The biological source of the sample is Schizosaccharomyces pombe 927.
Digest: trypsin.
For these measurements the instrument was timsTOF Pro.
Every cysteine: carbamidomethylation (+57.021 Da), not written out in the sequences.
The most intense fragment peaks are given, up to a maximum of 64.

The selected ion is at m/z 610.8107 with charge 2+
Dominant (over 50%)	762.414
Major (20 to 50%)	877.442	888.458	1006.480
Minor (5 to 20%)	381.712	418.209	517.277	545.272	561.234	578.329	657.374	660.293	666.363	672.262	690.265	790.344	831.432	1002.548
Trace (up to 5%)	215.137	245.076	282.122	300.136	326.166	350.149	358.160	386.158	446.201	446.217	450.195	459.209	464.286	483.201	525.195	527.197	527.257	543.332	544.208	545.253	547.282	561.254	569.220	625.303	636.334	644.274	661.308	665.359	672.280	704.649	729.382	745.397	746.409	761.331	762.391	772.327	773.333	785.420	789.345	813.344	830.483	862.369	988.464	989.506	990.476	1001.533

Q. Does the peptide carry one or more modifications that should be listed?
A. No modifications to list.

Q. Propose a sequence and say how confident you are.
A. TLEDPSNFVAK 99%

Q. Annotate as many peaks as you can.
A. 762.414 = y7; 1006.480 = y9; 877.442 = y8; 578.329 = y5; 545.272 = internal-PSNFV; 381.712 = y7²⁺; 464.286 = y4; 665.359 = y6; 446.201 = internal-PSNF; 459.209 = b4; 358.160 = internal-LED; 745.397 = y7-NH3; 215.137 = b2; 326.166 = b3-H2O; 988.464 = y9-H2O; 245.076 = internal-ED

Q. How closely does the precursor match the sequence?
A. theoretical_mz=610.8115; error=-1.3 ppm.

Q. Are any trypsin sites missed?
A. None.

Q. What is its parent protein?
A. Sphingosine N-acyltransferase lag1 (lag1, P78970), residues 43 to 53.

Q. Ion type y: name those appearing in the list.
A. y4, y5, y6, y7, y8 and y9.